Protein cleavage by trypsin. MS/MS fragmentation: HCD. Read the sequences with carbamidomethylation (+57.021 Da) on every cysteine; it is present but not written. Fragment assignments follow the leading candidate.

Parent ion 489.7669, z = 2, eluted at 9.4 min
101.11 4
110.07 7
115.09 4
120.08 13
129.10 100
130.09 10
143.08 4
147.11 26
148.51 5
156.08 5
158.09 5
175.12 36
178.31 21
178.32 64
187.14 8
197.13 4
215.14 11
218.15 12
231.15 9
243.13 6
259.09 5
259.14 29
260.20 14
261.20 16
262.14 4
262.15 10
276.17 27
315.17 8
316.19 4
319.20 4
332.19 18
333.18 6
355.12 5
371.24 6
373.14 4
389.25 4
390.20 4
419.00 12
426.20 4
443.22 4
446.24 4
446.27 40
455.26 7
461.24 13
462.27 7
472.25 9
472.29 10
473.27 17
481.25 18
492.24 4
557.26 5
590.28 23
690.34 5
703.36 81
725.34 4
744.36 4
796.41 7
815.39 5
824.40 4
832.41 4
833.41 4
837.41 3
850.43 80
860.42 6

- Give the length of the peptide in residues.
  8 residues long.

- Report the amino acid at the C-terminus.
  Lysine, K.

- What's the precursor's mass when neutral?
  A neutral mass of 977.519 Da follows from (m/z − 1.00728) × 2.

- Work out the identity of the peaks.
  y1-H2O 129.10, y6 703.36, y7 850.43, b2 276.17, y1 147.11, y5 590.28, parent-NH3^2+ 481.25, y3 332.19, immonium F 120.08, y4 461.24, y2 218.15, internal LE-CO 215.14, y1-NH3 130.09, y3-NH3 315.17, internal LE 243.13, b3-H2O 371.24, internal EEN-H2O 355.12, b7-NH3 815.39, internal EE 259.09, y7-NH3 833.41, b3 389.25, a1 101.11, internal FLE 390.20, y4-H2O 443.22, internal EEN 373.14, b6-NH3 744.36, b7 832.41

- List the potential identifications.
  KFLEENAK
Reliability: 99%

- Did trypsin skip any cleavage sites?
  Uncut after K1; total 1.